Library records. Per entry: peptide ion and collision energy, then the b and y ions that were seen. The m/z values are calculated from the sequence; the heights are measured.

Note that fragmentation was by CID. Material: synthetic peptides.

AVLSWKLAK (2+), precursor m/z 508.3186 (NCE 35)
147.113	13	y1
171.113	118	b2
218.150	26	y2
230.168	2	y4++
284.197	57	b3
323.208	3	y5++
331.234	64	y3
343.205	8	b6++
366.724	27	y6++
371.229	33	b4
399.747	5	b7++
423.266	999	y7++
459.329	52	y4
472.800	134	y8++
557.308	18	b5
645.408	166	y5
685.403	10	b6
732.440	434	y6
798.487	55	b7
845.524	484	y7
869.524	100	b8
944.593	5	y8

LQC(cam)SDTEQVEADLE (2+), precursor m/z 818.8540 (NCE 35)
242.150	5	b2
261.145	51	y2
376.171	62	y3
402.181	34	b3
447.209	116	y4
489.213	28	b4
576.251	531	y5
604.240	107	b5
675.320	264	y6
705.287	140	b6
803.378	346	y7
834.330	226	b7
932.421	96	y8
962.388	300	b8
1033.468	121	y9
1061.457	999	b9
1148.495	26	y10
1190.499	336	b10
1235.527	23	y11
1261.536	241	b11
1376.563	387	b12
1489.647	31	b13

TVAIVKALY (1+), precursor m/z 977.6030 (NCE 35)
272.160	2	b3
295.165	3	y2
366.202	2	y3
385.245	67	b4
484.313	106	b5
494.297	80	y4
593.366	61	y5
612.408	71	b6
683.445	484	b7
706.450	20	y6
777.487	34	y7
796.529	999	b8
876.555	1	y8

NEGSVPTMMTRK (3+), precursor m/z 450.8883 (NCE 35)
147.113	4	y1
244.093	94	b2
268.155	2	y4++
301.114	5	b3
303.214	1	y2
333.675	5	y5++
384.199	4	y6++
388.146	14	b4
404.262	6	y3
432.725	122	y7++
482.259	51	y8++
487.215	1	b5
525.775	55	y9++
535.302	6	y4
554.286	999	y10++
602.776	7	b11++
618.807	59	y11++
666.343	3	y5
685.315	1	b7
767.390	1	y6
816.356	1	b8
864.443	2	y7
963.511	1	y8

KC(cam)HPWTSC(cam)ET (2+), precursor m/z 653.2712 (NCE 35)
249.108	20	y2
289.133	119	b2
355.166	4	b5++
405.689	16	b6++
409.139	178	y3
426.192	588	b3
449.205	20	b7++
496.171	81	y4
509.208	6	y8++
523.245	31	b4
589.224	37	y9++
593.742	905	b9++
597.218	150	y5
709.324	320	b5
783.298	74	y6
810.372	245	b6
880.351	999	y7
897.404	130	b7
1017.409	124	y8
1057.434	100	b8
1177.440	57	y9
1186.477	28	b9

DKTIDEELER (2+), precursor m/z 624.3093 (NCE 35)
175.119	11	y1
244.129	206	b2
287.148	4	b5++
304.162	40	y2
338.169	6	y5++
345.177	117	b3
416.190	5	b7++
417.246	101	y3
452.225	7	y7++
458.261	119	b4
472.732	8	b8++
537.253	29	b9++
546.288	150	y4
566.796	499	y9++
573.288	376	b5
675.331	662	y5
702.330	35	b6
790.358	747	y6
831.373	37	b7
903.442	698	y7
944.457	25	b8
1004.490	999	y8
1073.500	93	b9
1132.584	1	y9

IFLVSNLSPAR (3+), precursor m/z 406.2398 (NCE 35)
172.108	7	y3++
175.119	51	y1
215.624	11	y4++
246.156	7	y2
261.160	999	b2
272.166	15	y5++
329.188	41	y6++
343.209	60	y3
372.704	32	y7++
374.244	183	b3
422.238	76	y8++
430.241	22	y4
473.312	45	b4
478.780	783	y9++
543.325	296	y5
552.314	91	y10++
560.344	18	b5
657.368	2	y6
674.387	10	b6
744.400	13	y7
787.471	8	b7
843.468	1	y8

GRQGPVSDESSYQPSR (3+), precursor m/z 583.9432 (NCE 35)
171.598	1	b3++
175.119	25	y1
180.106	5	y3++
214.130	8	b2
244.135	25	y4++
248.635	5	b5++
262.151	16	y2
298.169	18	b6++
325.666	63	y5++
341.685	49	b7++
342.188	23	b3
359.204	999	y3
369.182	29	y6++
399.199	99	b8++
399.210	99	b4
412.698	88	y7++
463.720	390	b9++
477.220	31	y8++
487.262	474	y4
496.263	5	b5
507.236	352	b10++
534.733	36	y9++
550.752	393	b11++
578.249	8	y10++
595.331	172	b6
632.284	499	b12++
650.326	437	y5
676.310	17	y12++
682.363	117	b7
696.313	851	b13++
737.358	297	y6
744.839	32	b14++
768.850	16	y14++
788.355	138	b15++
797.390	89	b8
824.390	296	y7
846.900	5	y15++
926.433	83	b9
953.432	29	y8
1013.465	40	b10
1068.459	12	y9
1100.497	40	b11
1155.491	6	y10
1263.560	19	b12
1391.619	4	b13

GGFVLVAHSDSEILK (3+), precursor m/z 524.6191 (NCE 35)
187.144	1	y3++
260.197	4	y2
262.119	121	b3
295.181	2	y5++
352.695	1	y6++
361.187	156	b4
373.281	13	y3
391.221	35	b8++
396.211	5	y7++
434.737	8	b9++
464.740	27	y8++
474.271	133	b5
492.251	58	b10++
500.259	131	y9++
502.324	11	y4
535.767	6	b11++
549.793	462	y10++
573.340	57	b6
589.356	22	y5
600.288	13	b12++
606.335	999	y11++
644.377	23	b7
655.869	629	y12++
656.830	110	b13++
704.383	13	y6
713.372	32	b14++
729.404	108	y13++
781.436	3	b8
791.415	27	y7
928.473	3	y8
983.495	1	b10
999.511	1	y9
1199.569	1	b12

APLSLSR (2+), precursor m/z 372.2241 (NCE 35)
169.097	185	b2
175.119	25	y1
231.637	1	y4++
262.151	73	y2
282.181	140	b3
288.179	129	y5++
336.706	999	y6++
369.213	1	b4
375.235	15	y3
462.267	505	y4
482.297	35	b5
569.329	6	b6
575.351	617	y5
672.404	36	y6

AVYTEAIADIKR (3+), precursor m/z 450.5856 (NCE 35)
171.113	52	b2
175.119	20	y1
208.653	3	y3++
266.166	3	y4++
301.685	2	y5++
303.214	3	y2
334.176	9	b3
358.227	8	y6++
393.745	68	y7++
416.298	8	y3
435.224	15	b4
458.267	9	y8++
508.790	74	y9++
531.325	4	y4
564.266	1	b5
588.319	18	b11++
590.322	999	y10++
602.362	4	y5
635.304	2	b6
639.856	9	y11++
715.446	10	y6
748.388	1	b7
786.483	1	y7
819.425	1	b8
915.526	1	y8
934.452	1	b9

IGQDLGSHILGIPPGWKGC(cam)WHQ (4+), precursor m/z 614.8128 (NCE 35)
272.459	9	y6+++
284.135	30	y2
299.171	38	b3
334.485	11	y7+++
344.137	18	y5++
353.492	18	y8+++
404.701	27	b8++
408.185	12	y6++
414.198	78	b4
418.194	146	y10+++
461.243	136	b9++
470.215	26	y3
474.896	6	y12+++
512.591	45	y13+++
517.785	83	b10++
527.282	63	b5
546.296	63	b11++
550.285	59	y14+++
578.261	131	y9++
590.661	59	b17+++
595.972	150	y15+++
609.669	2	b18+++
626.788	549	y10++
630.245	18	y4
651.364	31	b13++
663.012	6	b19+++
671.336	14	b7
683.330	93	y11++
687.267	49	y5
711.840	444	y12++
728.401	52	b15++
762.713	388	y20+++
768.382	366	y13++
770.725	84	b21+++
781.720	999	y21+++
808.395	123	b8
815.362	22	y6
821.441	24	b16++
824.924	47	y14++
885.489	8	b17++
893.454	17	y15++
921.479	49	b9
936.970	12	y16++
965.481	22	y17++
994.015	9	b19++
1001.441	10	y7
1022.023	3	y18++
1034.563	18	b10
1058.463	13	y8
1091.584	61	b11
1155.515	12	y9
1155.584	12	b21++
1172.076	1	y21++
1204.668	34	b12
1252.568	10	y10
1365.652	1	y11
1785.901	1	y15

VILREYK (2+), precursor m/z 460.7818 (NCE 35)
147.113	47	y1
213.160	78	b2
298.164	2	y4++
306.197	2	b5++
310.176	728	y2
326.244	7	b3
354.706	22	y5++
411.248	89	y6++
439.219	20	y3
482.345	21	b4
595.320	52	y4
611.388	999	b5
708.404	421	y5
774.451	191	b6
821.488	37	y6